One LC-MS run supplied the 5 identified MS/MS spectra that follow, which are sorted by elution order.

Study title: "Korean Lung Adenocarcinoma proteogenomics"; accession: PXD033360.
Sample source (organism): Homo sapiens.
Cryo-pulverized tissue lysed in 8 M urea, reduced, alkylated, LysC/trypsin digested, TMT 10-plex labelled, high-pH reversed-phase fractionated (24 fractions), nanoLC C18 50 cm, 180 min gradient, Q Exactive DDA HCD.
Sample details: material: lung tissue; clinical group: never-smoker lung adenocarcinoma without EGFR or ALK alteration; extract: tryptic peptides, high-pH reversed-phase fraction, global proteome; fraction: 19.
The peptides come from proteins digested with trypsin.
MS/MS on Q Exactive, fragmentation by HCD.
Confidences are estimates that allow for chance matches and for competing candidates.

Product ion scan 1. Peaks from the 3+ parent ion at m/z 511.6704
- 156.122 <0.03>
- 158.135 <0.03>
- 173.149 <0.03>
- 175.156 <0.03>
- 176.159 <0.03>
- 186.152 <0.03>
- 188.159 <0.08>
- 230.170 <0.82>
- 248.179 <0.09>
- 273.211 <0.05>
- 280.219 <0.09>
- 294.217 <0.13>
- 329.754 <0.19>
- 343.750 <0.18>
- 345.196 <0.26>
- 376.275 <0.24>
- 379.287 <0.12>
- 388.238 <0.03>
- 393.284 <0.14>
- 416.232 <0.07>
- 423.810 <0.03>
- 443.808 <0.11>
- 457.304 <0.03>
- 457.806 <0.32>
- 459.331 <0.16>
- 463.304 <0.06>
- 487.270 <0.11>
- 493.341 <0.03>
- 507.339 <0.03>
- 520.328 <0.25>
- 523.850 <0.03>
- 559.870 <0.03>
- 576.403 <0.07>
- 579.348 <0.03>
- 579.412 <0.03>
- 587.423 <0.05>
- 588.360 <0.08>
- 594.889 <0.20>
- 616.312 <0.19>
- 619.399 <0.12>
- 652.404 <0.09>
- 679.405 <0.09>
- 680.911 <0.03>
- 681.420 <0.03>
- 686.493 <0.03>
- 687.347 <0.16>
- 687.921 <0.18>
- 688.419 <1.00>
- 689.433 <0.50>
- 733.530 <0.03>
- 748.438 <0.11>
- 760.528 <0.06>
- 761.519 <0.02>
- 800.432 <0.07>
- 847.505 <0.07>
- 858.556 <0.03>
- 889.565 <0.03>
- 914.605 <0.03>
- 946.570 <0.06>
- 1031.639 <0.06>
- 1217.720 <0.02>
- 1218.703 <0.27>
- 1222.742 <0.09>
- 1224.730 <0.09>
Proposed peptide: (tmt)-K(tmt)VVEVGSK(tmt) 99%
Mods: a TMT 6/10/11-plex tag on the N-terminus, a TMT 6/10/11-plex tag on K1 and a TMT 6/10/11-plex tag on K8; From protein: Pyruvate kinase PKM (PKM, P14618); Protein's organism: Homo sapiens; Peptide ends: one end was not made by the enzyme; Order not shown by the fragments: none
Fragment annotation:
- 156.122 <0.03> [?]
- 158.135 <0.03> [?]
- 173.149 <0.03> [?]
- 175.156 <0.03> [?]
- 176.159 <0.03> [?]
- 186.152 <0.03> [?]
- 188.159 <0.08> [?]
- 230.170 <0.82> [whole tag]
- 248.179 <0.09> [?]
- 273.211 <0.05> [?]
- 280.219 <0.09> [?]
- 294.217 <0.13> [b1^2]
- 329.754 <0.19> [?]
- 343.750 <0.18> [b2^2]
- 345.196 <0.26> [?]
- 376.275 <0.24> [y1]
- 379.287 <0.12> [?]
- 388.238 <0.03> [?]
- 393.284 <0.14> [b3^2]
- 416.232 <0.07> [?]
- 423.810 <0.03> [?]
- 443.808 <0.11> [?]
- 457.304 <0.03> [?]
- 457.806 <0.32> [b4^2]
- 459.331 <0.16> [?]
- 463.304 <0.06> [y2]
- 487.270 <0.11> [?]
- 493.341 <0.03> [?]
- 507.339 <0.03> [b5^2]
- 520.328 <0.25> [y3]
- 523.850 <0.03> [?]
- 559.870 <0.03> [?]
- 576.403 <0.07> [?]
- 579.348 <0.03> [?]
- 579.412 <0.03> [?]
- 587.423 <0.05> [b1]
- 588.360 <0.08> [?]
- 594.889 <0.20> [?]
- 616.312 <0.19> [?]
- 619.399 <0.12> [y4]
- 652.404 <0.09> [?]
- 679.405 <0.09> [?]
- 680.911 <0.03> [?]
- 681.420 <0.03> [?]
- 686.493 <0.03> [b2]
- 687.347 <0.16> [?]
- 687.921 <0.18> [?]
- 688.419 <1.00> [?]
- 689.433 <0.50> [?]
- 733.530 <0.03> [?]
- 748.438 <0.11> [y5]
- 760.528 <0.06> [?]
- 761.519 <0.02> [?]
- 800.432 <0.07> [?]
- 847.505 <0.07> [y6]
- 858.556 <0.03> [?]
- 889.565 <0.03> [?]
- 914.605 <0.03> [b4]
- 946.570 <0.06> [y7]
- 1031.639 <0.06> [?]
- 1217.720 <0.02> [?]
- 1218.703 <0.27> [?]
- 1222.742 <0.09> [?]
- 1224.730 <0.09> [?]

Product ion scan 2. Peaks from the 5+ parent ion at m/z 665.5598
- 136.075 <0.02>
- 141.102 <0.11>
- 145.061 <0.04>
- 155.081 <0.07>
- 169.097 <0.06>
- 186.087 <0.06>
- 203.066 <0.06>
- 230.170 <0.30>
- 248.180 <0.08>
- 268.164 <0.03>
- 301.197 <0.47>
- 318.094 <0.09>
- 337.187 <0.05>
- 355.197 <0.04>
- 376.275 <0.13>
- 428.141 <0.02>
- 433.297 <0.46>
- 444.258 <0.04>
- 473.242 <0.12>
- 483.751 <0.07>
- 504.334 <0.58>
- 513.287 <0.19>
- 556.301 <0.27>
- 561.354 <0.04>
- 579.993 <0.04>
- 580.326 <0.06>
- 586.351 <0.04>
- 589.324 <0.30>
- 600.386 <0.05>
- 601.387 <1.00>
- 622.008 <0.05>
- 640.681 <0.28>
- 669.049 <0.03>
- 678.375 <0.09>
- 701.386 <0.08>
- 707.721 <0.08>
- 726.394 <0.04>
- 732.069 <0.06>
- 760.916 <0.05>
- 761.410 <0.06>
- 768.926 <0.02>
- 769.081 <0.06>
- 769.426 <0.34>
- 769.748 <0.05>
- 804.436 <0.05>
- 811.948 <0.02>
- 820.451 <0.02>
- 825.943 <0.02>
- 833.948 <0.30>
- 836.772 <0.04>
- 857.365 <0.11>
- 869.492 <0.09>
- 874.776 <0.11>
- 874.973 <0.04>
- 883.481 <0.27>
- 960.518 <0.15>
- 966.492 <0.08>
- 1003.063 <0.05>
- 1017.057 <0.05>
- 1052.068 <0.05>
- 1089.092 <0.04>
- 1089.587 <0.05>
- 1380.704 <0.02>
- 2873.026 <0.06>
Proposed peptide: (tmt)-RAEHQDK(tmt)VDEVPGLSGQSDDVPAGK(tmt) with an M+2 precursor 98%
Mods: a TMT 6/10/11-plex tag on the N-terminus, a TMT 6/10/11-plex tag on K7 and a TMT 6/10/11-plex tag on K25; From protein: Breast carcinoma-amplified sequence 1 (BCAS1, O75363); Protein's organism: Homo sapiens; Order not shown by the fragments: R1-E3, H4-D6, K7-D9, P12-G13, S15-G16, S18-D20
Fragment annotation:
- 136.075 <0.02> [?]
- 141.102 <0.11> [int(PA-CO)]
- 145.061 <0.04> [int(SG)]
- 155.081 <0.07> [int(PG)]
- 169.097 <0.06> [int(PA)]
- 186.087 <0.06> [int(GQ)]
- 203.066 <0.06> [int(SD)]
- 230.170 <0.30> [whole tag]
- 248.180 <0.08> [?]
- 268.164 <0.03> [int(PGL)]
- 301.197 <0.47> [y4^2]
- 318.094 <0.09> [int(SDD)]
- 337.187 <0.05> [?]
- 355.197 <0.04> [int(PGLS)]
- 376.275 <0.13> [y1]
- 428.141 <0.02> [?]
- 433.297 <0.46> [y2]
- 444.258 <0.04> [?]
- 473.242 <0.12> [?]
- 483.751 <0.07> [b6^2]
- 504.334 <0.58> [y3]
- 513.287 <0.19> [b9^3]
- 556.301 <0.27> [b10^3]
- 561.354 <0.04> [?]
- 579.993 <0.04> [?]
- 580.326 <0.06> [?]
- 586.351 <0.04> [b3]
- 589.324 <0.30> [b11^3]
- 600.386 <0.05> [?]
- 601.387 <1.00> [y4]
- 622.008 <0.05> [?]
- 640.681 <0.28> [b13^3]
- 669.049 <0.03> [?]
- 678.375 <0.09> [b14^3]
- 701.386 <0.08> [?]
- 707.721 <0.08> [?]
- 726.394 <0.04> [b16^3]
- 732.069 <0.06> [?]
- 760.916 <0.05> [b9-NH3^2]
- 761.410 <0.06> [?]
- 768.926 <0.02> [?]
- 769.081 <0.06> [b17^3]
- 769.426 <0.34> [b9^2]
- 769.748 <0.05> [?]
- 804.436 <0.05> [?]
- 811.948 <0.02> [?]
- 820.451 <0.02> [?]
- 825.943 <0.02> [?]
- 833.948 <0.30> [b10^2]
- 836.772 <0.04> [?]
- 857.365 <0.11> [?]
- 869.492 <0.09> [?]
- 874.776 <0.11> [b20^3]
- 874.973 <0.04> [b11-NH3^2]
- 883.481 <0.27> [b11^2]
- 960.518 <0.15> [b13^2]
- 966.492 <0.08> [b6]
- 1003.063 <0.05> [?]
- 1017.057 <0.05> [b14^2]
- 1052.068 <0.05> [b15-NH3^2]
- 1089.092 <0.04> [b16^2]
- 1089.587 <0.05> [b16^2 iso1]
- 1380.704 <0.02> [?]
- 2873.026 <0.06> [?]

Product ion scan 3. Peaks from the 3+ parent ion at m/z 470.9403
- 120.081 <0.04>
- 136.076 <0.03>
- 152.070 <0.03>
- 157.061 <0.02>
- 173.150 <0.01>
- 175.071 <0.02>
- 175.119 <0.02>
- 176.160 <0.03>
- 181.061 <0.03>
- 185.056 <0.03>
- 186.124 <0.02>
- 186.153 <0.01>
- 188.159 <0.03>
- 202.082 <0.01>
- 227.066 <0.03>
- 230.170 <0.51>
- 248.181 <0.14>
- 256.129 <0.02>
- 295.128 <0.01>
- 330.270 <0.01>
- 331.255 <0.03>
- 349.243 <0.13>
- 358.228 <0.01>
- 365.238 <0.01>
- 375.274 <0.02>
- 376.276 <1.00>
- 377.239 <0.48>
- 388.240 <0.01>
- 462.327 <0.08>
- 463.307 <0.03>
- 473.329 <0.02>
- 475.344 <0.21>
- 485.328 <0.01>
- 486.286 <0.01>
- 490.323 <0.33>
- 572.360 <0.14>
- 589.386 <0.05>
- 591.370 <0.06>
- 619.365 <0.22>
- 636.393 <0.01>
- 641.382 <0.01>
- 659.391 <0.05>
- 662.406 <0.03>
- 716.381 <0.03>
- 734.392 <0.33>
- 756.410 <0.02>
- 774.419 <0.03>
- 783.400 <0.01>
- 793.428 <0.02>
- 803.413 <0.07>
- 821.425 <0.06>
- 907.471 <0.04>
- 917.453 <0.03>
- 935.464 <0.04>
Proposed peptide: (tmt)-FLEDSNVK(tmt) with an M+1 precursor 99%
Mods: a TMT 6/10/11-plex tag on the N-terminus and a TMT 6/10/11-plex tag on K8; From protein: Calmin (CLMN, Q96JQ2); Protein's organism: Homo sapiens; Order not shown by the fragments: none
Fragment annotation:
- 120.081 <0.04> [F immonium]
- 136.076 <0.03> [?]
- 152.070 <0.03> [?]
- 157.061 <0.02> [?]
- 173.150 <0.01> [?]
- 175.071 <0.02> [?]
- 175.119 <0.02> [?]
- 176.160 <0.03> [?]
- 181.061 <0.03> [?]
- 185.056 <0.03> [?]
- 186.124 <0.02> [?]
- 186.153 <0.01> [?]
- 188.159 <0.03> [?]
- 202.082 <0.01> [int(SN)]
- 227.066 <0.03> [?]
- 230.170 <0.51> [whole tag]
- 248.181 <0.14> [?]
- 256.129 <0.02> [?]
- 295.128 <0.01> [?]
- 330.270 <0.01> [?]
- 331.255 <0.03> [?]
- 349.243 <0.13> [a1]
- 358.228 <0.01> [?]
- 365.238 <0.01> [?]
- 375.274 <0.02> [?]
- 376.276 <1.00> [y1]
- 377.239 <0.48> [b1]
- 388.240 <0.01> [?]
- 462.327 <0.08> [a2]
- 463.307 <0.03> [?]
- 473.329 <0.02> [?]
- 475.344 <0.21> [y2]
- 485.328 <0.01> [?]
- 486.286 <0.01> [?]
- 490.323 <0.33> [b2]
- 572.360 <0.14> [y3-NH3]
- 589.386 <0.05> [y3]
- 591.370 <0.06> [a3]
- 619.365 <0.22> [b3]
- 636.393 <0.01> [?]
- 641.382 <0.01> [?]
- 659.391 <0.05> [y4-NH3]
- 662.406 <0.03> [?]
- 716.381 <0.03> [b4-H2O]
- 734.392 <0.33> [b4]
- 756.410 <0.02> [?]
- 774.419 <0.03> [y5-NH3]
- 783.400 <0.01> [?]
- 793.428 <0.02> [a5]
- 803.413 <0.07> [b5-H2O]
- 821.425 <0.06> [b5]
- 907.471 <0.04> [a6]
- 917.453 <0.03> [b6-H2O]
- 935.464 <0.04> [b6]

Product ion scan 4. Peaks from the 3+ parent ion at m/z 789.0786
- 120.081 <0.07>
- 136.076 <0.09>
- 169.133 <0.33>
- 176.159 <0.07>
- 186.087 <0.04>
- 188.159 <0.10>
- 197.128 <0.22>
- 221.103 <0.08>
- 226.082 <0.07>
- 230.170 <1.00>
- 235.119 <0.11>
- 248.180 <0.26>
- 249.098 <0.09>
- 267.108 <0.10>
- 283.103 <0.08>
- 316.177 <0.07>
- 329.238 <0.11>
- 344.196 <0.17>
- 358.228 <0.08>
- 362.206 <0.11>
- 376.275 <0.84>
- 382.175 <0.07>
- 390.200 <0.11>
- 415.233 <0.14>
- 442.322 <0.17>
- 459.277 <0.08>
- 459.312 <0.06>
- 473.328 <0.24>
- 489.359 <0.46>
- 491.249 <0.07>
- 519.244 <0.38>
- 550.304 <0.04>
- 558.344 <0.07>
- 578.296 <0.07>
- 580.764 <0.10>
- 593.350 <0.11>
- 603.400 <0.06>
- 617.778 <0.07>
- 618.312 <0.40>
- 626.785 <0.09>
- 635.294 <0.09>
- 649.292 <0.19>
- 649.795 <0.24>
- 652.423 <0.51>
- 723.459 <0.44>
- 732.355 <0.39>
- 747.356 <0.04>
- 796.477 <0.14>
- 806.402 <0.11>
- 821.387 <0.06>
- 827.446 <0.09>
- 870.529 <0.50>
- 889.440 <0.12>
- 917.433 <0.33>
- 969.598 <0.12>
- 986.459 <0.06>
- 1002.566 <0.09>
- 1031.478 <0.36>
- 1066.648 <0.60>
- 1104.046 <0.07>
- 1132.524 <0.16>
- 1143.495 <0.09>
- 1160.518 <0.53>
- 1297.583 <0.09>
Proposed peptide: (tmt)-C(cam)EVNGQNEHPVFAYLK(tmt) with an M+2 precursor 99%
Mods: a TMT 6/10/11-plex tag on the N-terminus, carbamidomethylation on C1 and a TMT 6/10/11-plex tag on K16; From protein: Glutathione peroxidase 2 (GPX2, P18283); Protein's organism: Homo sapiens; Order not shown by the fragments: G5-Q6
Fragment annotation:
- 120.081 <0.07> [F immonium]
- 136.076 <0.09> [Y immonium]
- 169.133 <0.33> [int(PV-CO)]
- 176.159 <0.07> [?]
- 186.087 <0.04> [int(GQ)]
- 188.159 <0.10> [?]
- 197.128 <0.22> [int(PV)]
- 221.103 <0.08> [?]
- 226.082 <0.07> [?]
- 230.170 <1.00> [whole tag]
- 235.119 <0.11> [int(HP)]
- 248.180 <0.26> [?]
- 249.098 <0.09> [int(EH-H2O)]
- 267.108 <0.10> [int(EH)]
- 283.103 <0.08> [?]
- 316.177 <0.07> [?]
- 329.238 <0.11> [?]
- 344.196 <0.17> [int(PVF)]
- 358.228 <0.08> [?]
- 362.206 <0.11> [a1]
- 376.275 <0.84> [y1]
- 382.175 <0.07> [int(FAY)]
- 390.200 <0.11> [b1]
- 415.233 <0.14> [int(PVFA)]
- 442.322 <0.17> [?]
- 459.277 <0.08> [?]
- 459.312 <0.06> [?]
- 473.328 <0.24> [?]
- 489.359 <0.46> [y2]
- 491.249 <0.07> [a2]
- 519.244 <0.38> [b2]
- 550.304 <0.04> [?]
- 558.344 <0.07> [?]
- 578.296 <0.07> [int(PVFAY)]
- 580.764 <0.10> [?]
- 593.350 <0.11> [?]
- 603.400 <0.06> [?]
- 617.778 <0.07> [?]
- 618.312 <0.40> [b3]
- 626.785 <0.09> [?]
- 635.294 <0.09> [?]
- 649.292 <0.19> [b9^2]
- 649.795 <0.24> [b9^2 iso1]
- 652.423 <0.51> [y3]
- 723.459 <0.44> [y4]
- 732.355 <0.39> [b4]
- 747.356 <0.04> [b11^2]
- 796.477 <0.14> [?]
- 806.402 <0.11> [?]
- 821.387 <0.06> [?]
- 827.446 <0.09> [?]
- 870.529 <0.50> [y5]
- 889.440 <0.12> [a6]
- 917.433 <0.33> [b6]
- 969.598 <0.12> [y6]
- 986.459 <0.06> [?]
- 1002.566 <0.09> [?]
- 1031.478 <0.36> [b7]
- 1066.648 <0.60> [y7]
- 1104.046 <0.07> [?]
- 1132.524 <0.16> [a8]
- 1143.495 <0.09> [b8-NH3]
- 1160.518 <0.53> [b8]
- 1297.583 <0.09> [b9]

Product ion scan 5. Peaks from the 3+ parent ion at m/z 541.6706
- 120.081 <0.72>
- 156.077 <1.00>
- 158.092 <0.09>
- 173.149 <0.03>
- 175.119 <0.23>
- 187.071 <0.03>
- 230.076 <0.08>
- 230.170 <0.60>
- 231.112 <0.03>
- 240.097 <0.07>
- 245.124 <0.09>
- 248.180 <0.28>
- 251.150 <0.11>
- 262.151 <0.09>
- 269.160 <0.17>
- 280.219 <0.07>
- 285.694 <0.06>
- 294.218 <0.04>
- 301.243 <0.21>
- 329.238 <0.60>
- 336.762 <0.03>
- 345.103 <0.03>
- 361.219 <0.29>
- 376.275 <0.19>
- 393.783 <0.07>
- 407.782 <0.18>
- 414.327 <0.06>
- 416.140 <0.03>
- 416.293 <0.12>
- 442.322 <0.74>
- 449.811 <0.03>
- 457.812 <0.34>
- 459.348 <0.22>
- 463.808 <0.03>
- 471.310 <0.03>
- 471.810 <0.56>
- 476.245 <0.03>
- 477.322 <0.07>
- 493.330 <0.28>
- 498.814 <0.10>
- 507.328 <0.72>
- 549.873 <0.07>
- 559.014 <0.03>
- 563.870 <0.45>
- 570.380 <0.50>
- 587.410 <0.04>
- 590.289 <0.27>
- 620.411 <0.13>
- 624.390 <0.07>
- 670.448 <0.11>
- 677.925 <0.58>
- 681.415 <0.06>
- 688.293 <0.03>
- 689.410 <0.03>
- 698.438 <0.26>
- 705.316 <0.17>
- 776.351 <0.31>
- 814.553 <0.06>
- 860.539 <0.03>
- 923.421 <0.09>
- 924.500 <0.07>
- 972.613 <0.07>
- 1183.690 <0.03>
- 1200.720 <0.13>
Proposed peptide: (tmt)-K(tmt)LNQALLDLH 99%
Mods: a TMT 6/10/11-plex tag on the N-terminus and a TMT 6/10/11-plex tag on K1; From protein: Ferritin light chain (FTL, P02792); Protein's organism: Homo sapiens; Peptide ends: one end was not made by the enzyme; Order not shown by the fragments: L2-N3
Fragment annotation:
- 120.081 <0.72> [?]
- 156.077 <1.00> [y1]
- 158.092 <0.09> [?]
- 173.149 <0.03> [?]
- 175.119 <0.23> [?]
- 187.071 <0.03> [?]
- 230.076 <0.08> [?]
- 230.170 <0.60> [whole tag]
- 231.112 <0.03> [?]
- 240.097 <0.07> [?]
- 245.124 <0.09> [?]
- 248.180 <0.28> [?]
- 251.150 <0.11> [y2-H2O]
- 262.151 <0.09> [?]
- 269.160 <0.17> [y2]
- 280.219 <0.07> [?]
- 285.694 <0.06> [?]
- 294.218 <0.04> [b1^2]
- 301.243 <0.21> [?]
- 329.238 <0.60> [?]
- 336.762 <0.03> [?]
- 345.103 <0.03> [?]
- 361.219 <0.29> [?]
- 376.275 <0.19> [?]
- 393.783 <0.07> [?]
- 407.782 <0.18> [b3^2]
- 414.327 <0.06> [?]
- 416.140 <0.03> [?]
- 416.293 <0.12> [?]
- 442.322 <0.74> [?]
- 449.811 <0.03> [?]
- 457.812 <0.34> [?]
- 459.348 <0.22> [?]
- 463.808 <0.03> [?]
- 471.310 <0.03> [?]
- 471.810 <0.56> [b4^2]
- 476.245 <0.03> [?]
- 477.322 <0.07> [?]
- 493.330 <0.28> [?]
- 498.814 <0.10> [b5-NH3^2]
- 507.328 <0.72> [b5^2]
- 549.873 <0.07> [?]
- 559.014 <0.03> [?]
- 563.870 <0.45> [b6^2]
- 570.380 <0.50> [?]
- 587.410 <0.04> [?]
- 590.289 <0.27> [?]
- 620.411 <0.13> [b7^2]
- 624.390 <0.07> [?]
- 670.448 <0.11> [?]
- 677.925 <0.58> [b8^2]
- 681.415 <0.06> [?]
- 688.293 <0.03> [?]
- 689.410 <0.03> [?]
- 698.438 <0.26> [?]
- 705.316 <0.17> [?]
- 776.351 <0.31> [?]
- 814.553 <0.06> [b3]
- 860.539 <0.03> [?]
- 923.421 <0.09> [?]
- 924.500 <0.07> [?]
- 972.613 <0.07> [?]
- 1183.690 <0.03> [?]
- 1200.720 <0.13> [?]